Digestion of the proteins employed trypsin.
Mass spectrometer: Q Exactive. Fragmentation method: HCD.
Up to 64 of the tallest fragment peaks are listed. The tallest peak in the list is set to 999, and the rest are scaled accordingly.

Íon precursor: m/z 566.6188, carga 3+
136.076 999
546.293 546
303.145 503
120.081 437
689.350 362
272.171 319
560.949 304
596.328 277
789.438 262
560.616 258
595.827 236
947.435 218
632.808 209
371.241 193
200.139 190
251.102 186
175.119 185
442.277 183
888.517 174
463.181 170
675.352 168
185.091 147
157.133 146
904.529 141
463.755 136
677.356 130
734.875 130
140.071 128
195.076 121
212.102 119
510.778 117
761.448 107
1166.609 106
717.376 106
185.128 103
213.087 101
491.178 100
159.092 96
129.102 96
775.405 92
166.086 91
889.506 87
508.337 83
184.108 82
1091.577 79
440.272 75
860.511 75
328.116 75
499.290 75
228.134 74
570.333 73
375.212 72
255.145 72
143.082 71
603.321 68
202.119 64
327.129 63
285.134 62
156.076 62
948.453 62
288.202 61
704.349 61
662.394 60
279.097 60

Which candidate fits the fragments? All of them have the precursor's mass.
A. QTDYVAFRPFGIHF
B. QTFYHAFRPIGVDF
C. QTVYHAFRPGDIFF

Chosen: A (QTDYVAFRPFGIHF). Matched fragment ions of the b and y series: 9 for A, 2 for B and 2 for C.

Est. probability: 0.99
Ions assigned:
m/z 120.081: imm(F)
m/z 136.076: imm(Y)
m/z 166.086: y1
m/z 202.119: a2
m/z 212.102: b2-18
m/z 213.087: b2-17
m/z 251.102: internal-DY-28
m/z 279.097: internal-DY
m/z 285.134: y2-18
m/z 303.145: y2
m/z 327.129: b3-18
m/z 328.116: b3-17
m/z 375.212: internal-AFR
m/z 491.178: b4-17
m/z 510.778: y8^2
m/z 546.293: y9^2
m/z 560.616: prec-18^3
m/z 560.949: prec-17^3
m/z 595.827: y10^2
m/z 596.328: y10^2 13C
m/z 632.808: b11-18^2
m/z 677.356: y11^2
m/z 689.350: b12-18^2
m/z 717.376: y6
m/z 734.875: y12^2
m/z 1091.577: y9